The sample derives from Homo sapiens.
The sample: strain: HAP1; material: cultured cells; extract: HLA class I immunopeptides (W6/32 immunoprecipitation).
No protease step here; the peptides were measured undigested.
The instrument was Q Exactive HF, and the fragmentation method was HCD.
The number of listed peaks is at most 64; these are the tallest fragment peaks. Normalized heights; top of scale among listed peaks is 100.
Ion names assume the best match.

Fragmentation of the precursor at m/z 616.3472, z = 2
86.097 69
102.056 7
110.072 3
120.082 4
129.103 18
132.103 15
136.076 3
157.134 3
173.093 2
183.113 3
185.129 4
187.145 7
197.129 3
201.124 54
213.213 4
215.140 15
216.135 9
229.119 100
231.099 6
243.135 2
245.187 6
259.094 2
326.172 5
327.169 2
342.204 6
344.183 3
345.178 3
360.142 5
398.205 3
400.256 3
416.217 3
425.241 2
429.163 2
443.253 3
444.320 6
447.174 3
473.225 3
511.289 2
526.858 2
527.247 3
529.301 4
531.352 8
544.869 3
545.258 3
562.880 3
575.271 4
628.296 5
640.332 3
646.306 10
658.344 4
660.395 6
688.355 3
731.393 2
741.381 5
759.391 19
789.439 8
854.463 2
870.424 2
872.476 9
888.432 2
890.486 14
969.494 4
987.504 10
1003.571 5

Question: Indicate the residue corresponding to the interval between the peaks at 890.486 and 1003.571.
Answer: The gap is 113.085, which matches leucine or isoleucine (L/I), residue mass 113.084.

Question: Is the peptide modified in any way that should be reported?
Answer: No, none to report.

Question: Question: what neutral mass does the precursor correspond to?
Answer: Mass (neutral) 1230.680 Da, computed as (m/z − 1.00728) × 2.

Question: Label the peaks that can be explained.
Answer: y1 (132.103) | y2 (245.187) | y4 (444.320) | y5 (531.352) | y6 (660.395) | y7 (789.439) | y8 (890.486) | y9 (1003.571) | b2 (229.119) | b3 (342.204) | b4 (443.253) | b9 (987.504) | y8-H2O (872.476) | b4-H2O (425.241) | b9-H2O (969.494) | a2 (201.124) | int(AL-CO) (157.134) | int(AL) (185.129) | int(IT-CO) (187.145) | int(IT-H2O) (197.129) | int(IT) (215.140) | int(SK) (216.135) | int(TE) (231.099) | int(EI) (243.135) | int(EE) (259.094) | int(EIT-H2O) (326.172) | int(ESK-H2O) (327.169) | int(EIT) (344.183) | int(ESK) (345.178) | int(TEE) (360.142) | int(SKAL) (400.256) | int(ESKA) (416.217) | int(TEES) (447.174) | int(EITE) (473.225) | Imm-L/I (86.097) | Imm-E (102.056)

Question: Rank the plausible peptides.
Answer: VEITEESKALL
Estimated confidence: 0.99
Not ruled out: none

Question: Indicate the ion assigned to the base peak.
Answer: The peak at m/z 229.119 is b2: the first 2 residues (VE), charge 1+.

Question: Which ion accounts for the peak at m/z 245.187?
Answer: At m/z 245.187: y2, corresponding to the last 2 residues (LL), charge 1+.